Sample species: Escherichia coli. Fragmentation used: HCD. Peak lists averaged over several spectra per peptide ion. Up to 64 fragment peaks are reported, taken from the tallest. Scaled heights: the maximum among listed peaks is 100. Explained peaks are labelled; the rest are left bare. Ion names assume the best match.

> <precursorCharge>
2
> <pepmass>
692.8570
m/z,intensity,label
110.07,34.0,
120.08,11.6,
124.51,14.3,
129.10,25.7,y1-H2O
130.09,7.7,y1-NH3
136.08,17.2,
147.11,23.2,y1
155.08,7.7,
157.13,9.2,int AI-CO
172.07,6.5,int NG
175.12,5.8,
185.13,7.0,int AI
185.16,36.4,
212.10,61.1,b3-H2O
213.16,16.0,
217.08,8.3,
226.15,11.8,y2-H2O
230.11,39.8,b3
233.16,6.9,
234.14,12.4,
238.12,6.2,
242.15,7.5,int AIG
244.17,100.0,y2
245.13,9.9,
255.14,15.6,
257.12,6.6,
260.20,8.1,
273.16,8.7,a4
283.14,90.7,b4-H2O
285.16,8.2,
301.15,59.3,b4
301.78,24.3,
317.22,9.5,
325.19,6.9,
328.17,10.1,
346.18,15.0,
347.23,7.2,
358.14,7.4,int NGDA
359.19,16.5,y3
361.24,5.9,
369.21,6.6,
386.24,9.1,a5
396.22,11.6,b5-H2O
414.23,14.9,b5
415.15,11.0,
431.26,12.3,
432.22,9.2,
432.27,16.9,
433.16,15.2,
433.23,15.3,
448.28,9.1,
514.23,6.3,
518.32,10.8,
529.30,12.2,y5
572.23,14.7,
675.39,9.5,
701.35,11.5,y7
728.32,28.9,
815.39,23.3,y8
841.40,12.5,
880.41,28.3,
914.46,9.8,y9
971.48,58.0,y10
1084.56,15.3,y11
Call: GATAIGVNGDAVDPK
Confidence in the match: secure
Formula: C58H97N17O22
Source protein: Spermidine/putrescine-binding periplasmic protein (potD, P0AFK9)
Residues: 132-146
Species: Escherichia coli
Order not fixed by the main ion series: G1-T3, G9-D10, A11-V12